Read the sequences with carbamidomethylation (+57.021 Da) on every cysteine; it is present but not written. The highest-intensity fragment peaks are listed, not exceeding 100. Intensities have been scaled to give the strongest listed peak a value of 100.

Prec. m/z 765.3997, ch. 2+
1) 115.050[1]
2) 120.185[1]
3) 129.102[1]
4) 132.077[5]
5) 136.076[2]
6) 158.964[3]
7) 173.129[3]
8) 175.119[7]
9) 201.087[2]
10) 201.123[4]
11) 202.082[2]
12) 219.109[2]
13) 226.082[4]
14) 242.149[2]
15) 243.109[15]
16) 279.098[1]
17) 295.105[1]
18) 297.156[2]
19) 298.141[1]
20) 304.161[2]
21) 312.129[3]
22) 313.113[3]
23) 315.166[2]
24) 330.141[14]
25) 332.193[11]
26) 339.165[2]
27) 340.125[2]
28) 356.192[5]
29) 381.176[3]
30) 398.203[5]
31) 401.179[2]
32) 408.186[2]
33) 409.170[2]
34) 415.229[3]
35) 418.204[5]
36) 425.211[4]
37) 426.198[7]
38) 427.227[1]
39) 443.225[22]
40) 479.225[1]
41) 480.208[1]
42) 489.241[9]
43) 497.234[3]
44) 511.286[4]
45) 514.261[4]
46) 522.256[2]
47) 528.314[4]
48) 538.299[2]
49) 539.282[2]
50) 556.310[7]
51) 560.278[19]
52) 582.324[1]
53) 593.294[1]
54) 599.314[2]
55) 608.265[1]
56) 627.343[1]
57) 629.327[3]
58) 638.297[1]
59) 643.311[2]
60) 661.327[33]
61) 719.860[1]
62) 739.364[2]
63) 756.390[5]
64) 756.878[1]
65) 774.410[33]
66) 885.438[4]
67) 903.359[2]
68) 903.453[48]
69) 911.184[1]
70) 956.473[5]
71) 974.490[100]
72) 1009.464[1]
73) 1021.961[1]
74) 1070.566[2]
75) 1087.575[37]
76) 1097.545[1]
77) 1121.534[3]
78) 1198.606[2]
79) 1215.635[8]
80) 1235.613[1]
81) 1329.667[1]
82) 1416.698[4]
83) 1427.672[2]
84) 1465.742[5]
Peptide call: ISNQLAELTAANER
Confidence in the match: 0.99
Lower-ranked matches: none found
Modified residues: none
Elemental formula: C63H108N20O24
Precursor mass error: +0.2 ppm
Matched intensity: 82%
Cleavages seen: 13 of 13
From protein: histidine kinase (NVIE_001040, A0A060HFY7)
Residues: 350-363
Neutral mass: 1528.785 Da
Residues the ladder does not order: none
Fragment assignments:
173.129 → a2
175.119 → y1
201.087 → int. AE
201.123 → b2
202.082 → int. SN
242.149 → int. QL
243.109 → int. NQ
297.156 → b3-H2O
298.141 → b3-NH3
304.161 → y2
312.129 → int. SNQ-H2O
315.166 → b3
330.141 → int. SNQ
356.192 → int. NQL
401.179 → y3-NH3
415.229 → a4
418.204 → y3
425.211 → b4-H2O
426.198 → b4-NH3
427.227 → int. NQLA
443.225 → b4
489.241 → y4
528.314 → a5
538.299 → b5-H2O
539.282 → b5-NH3
556.310 → b5
560.278 → y5
599.314 → y11-H2O^2
627.343 → b6
643.311 → y6-H2O
661.327 → y6
739.364 → b7-NH3
756.390 → b7
774.410 → y7
885.438 → y8-H2O
903.453 → y8
956.473 → y9-H2O
974.490 → y9
1087.575 → y10
1198.606 → y11-NH3
1215.635 → y11
1329.667 → y12
1416.698 → y13

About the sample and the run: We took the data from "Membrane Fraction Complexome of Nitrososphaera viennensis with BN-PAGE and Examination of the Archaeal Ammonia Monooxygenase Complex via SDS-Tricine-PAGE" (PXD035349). Material from Nitrososphaera viennensis EN76 was analysed. Membrane fractions were isolated by ultracentrifugation, solubilised with DDM and separated by 3-12% BN-PAGE or 15% SDS-Tricine-PAGE. Gel bands were reduced, alkylated and digested with trypsin, chymotrypsin or GluC, then desalted on C18 StageTips. Analysis by nanoLC-MS/MS on a Q Exactive HF-X with HCD. Sample conditions: strain: EN76; material: membrane fraction; medium: freshwater medium with ammonium chloride and pyruvate; setting: continuous bioreactor culture; extract: n-dodecyl-beta-D-maltoside solubilised membrane proteins, gel bands. Digestion: trypsin. Fragments with a clear isotope pattern were recalculated as singly charged ions.